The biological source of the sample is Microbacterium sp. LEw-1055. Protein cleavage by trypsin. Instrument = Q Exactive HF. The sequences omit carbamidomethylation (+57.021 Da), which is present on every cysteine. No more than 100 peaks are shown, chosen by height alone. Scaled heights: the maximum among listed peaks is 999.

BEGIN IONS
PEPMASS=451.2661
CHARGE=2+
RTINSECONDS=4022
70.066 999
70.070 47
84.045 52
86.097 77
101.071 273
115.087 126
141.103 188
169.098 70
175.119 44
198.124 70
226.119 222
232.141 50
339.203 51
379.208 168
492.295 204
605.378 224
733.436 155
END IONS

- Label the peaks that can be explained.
  175.119: y1
232.141: y2
379.208: y3
492.295: y4
605.378: y5
733.436: y6
169.098: b2
141.103: a2
198.124: internal PQ-CO
226.119: internal PQ
339.203: internal PQL
70.066: imm(P)
84.045: imm(Q-NH3)
86.097: imm(L/I)
101.071: imm(Q)

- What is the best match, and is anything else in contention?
  APQLLFGR, 99%

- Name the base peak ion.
  m/z 70.066 is assigned as imm(P), that is, the immonium ion of proline.